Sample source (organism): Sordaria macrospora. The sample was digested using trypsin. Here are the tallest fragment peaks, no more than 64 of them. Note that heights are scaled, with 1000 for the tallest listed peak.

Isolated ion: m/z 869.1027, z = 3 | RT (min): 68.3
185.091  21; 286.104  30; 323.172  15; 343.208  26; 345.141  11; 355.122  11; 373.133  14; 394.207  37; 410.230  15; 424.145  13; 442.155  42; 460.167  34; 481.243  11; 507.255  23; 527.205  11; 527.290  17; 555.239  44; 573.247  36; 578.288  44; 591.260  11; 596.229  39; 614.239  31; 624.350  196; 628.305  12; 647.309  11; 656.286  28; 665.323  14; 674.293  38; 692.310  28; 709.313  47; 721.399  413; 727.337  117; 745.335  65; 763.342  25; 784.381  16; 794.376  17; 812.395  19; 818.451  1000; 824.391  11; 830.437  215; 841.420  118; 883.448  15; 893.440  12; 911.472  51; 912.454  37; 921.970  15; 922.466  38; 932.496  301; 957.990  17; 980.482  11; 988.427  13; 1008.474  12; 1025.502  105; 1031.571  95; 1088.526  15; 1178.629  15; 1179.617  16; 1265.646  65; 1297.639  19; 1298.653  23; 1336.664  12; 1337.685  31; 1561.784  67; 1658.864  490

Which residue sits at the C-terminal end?
Arginine, i.e. R.

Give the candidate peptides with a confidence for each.
DSTSSITAPSPPGAASFVNPPPPSPAR
Est. probability: 0.99
Lower-ranked matches: none

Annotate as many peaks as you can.
int. PS = 185.091; b3-H2O = 286.104; int. PPGA = 323.172; y3 = 343.208; b4-H2O = 373.133; int. PPGAA = 394.207; b5-H2O = 460.167; int. PPGAAS = 481.243; int. PSPPGA = 507.255; y5 = 527.290; b6-H2O = 573.247; b6 = 591.260; y6 = 624.350; b7-H2O = 674.293; b7 = 692.310; y7 = 721.399; b8-H2O = 745.335; b8 = 763.342; y8 = 818.451; y19^2 = 921.970; y9 = 932.496; y10 = 1031.571; y11 = 1178.629; y12 = 1265.646; y16 = 1561.784; y17 = 1658.864